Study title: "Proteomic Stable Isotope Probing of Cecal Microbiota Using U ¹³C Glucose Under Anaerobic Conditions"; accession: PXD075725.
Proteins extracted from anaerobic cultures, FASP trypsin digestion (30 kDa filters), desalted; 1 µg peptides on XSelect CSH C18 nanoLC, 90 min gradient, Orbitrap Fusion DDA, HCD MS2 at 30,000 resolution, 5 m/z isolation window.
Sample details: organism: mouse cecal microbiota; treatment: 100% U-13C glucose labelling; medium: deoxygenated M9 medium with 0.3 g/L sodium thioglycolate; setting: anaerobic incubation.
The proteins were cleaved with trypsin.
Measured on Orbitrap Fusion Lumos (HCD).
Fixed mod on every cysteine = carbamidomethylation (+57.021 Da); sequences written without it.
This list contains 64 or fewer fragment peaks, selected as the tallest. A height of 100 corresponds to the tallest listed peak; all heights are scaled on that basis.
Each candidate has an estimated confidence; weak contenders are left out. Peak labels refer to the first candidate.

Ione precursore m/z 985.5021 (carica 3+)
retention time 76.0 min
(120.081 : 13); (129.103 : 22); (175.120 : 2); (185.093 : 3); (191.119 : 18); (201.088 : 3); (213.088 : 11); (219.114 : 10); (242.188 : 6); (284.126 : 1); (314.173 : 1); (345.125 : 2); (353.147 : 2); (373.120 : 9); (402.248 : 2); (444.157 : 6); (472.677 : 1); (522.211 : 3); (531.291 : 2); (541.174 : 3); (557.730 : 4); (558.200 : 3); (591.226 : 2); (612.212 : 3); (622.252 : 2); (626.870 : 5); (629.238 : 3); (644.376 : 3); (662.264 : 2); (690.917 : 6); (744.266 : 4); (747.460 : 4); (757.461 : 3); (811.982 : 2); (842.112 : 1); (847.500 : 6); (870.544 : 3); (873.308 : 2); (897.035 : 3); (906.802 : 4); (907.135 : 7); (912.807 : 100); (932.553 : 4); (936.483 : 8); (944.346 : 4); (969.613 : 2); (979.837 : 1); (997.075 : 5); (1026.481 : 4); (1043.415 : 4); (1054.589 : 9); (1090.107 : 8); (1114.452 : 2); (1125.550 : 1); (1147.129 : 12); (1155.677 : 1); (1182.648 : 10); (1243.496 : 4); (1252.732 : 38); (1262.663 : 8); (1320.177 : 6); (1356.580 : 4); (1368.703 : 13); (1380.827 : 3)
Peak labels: 175.120 -> y1 +R | 402.248 -> y3 +NL | 531.291 -> y4 +E | 644.376 -> y5 +L | 757.461 -> y6 +L | 870.544 -> y7 +L | 969.613 -> y8 +V | 1155.677 -> y10 +GE | 1252.732 -> y11 +P | 626.870 -> y11++ | 1380.827 -> y12 +K | 690.917 -> y12++ | 747.460 -> y13++ +L | 811.982 -> y14++ +E | 847.500 -> y15++ +A | 897.035 -> y16++ +V | 932.553 -> y17++ +A | 997.075 -> y18++ +E | 1054.589 -> y19++ +D | 1090.107 -> y20++ +A | 1147.129 -> y21++ +N | 1182.648 -> y22++ +A | 1262.663 -> y23++ +C | 1320.177 -> y24++ +D | 1368.703 -> y25++ +P | 912.807 -> y25+++ | 936.483 -> y26+++ +A | 219.114 -> b2 +FA | 591.226 -> b5 +PDC | 662.264 -> b6 +A | 191.119 -> a2 | 979.837 -> precursor-NH3+++ | 185.093 -> int(PD-CO) | 201.088 -> int(EA) | 213.088 -> int(PD) | 242.188 -> int(LK) | 284.126 -> int(APD) | 314.173 -> int(AEL) | 373.120 -> int(PDC) | 444.157 -> int(APDC) | 558.200 -> int(PDCAN) | 629.238 -> int(PDCANA) | 120.081 -> imm. F
Putative peptide: FAPDCANADEAVAELKPGEVLLLENLR, 99%
Modified residues: only the fixed ones | Formula: C129H208N34O43S | Precursor error: -0.4 ppm | Matched intensity: 81% | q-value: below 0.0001 | Residues whose order the peaks leave open: G18-E19, N25-L26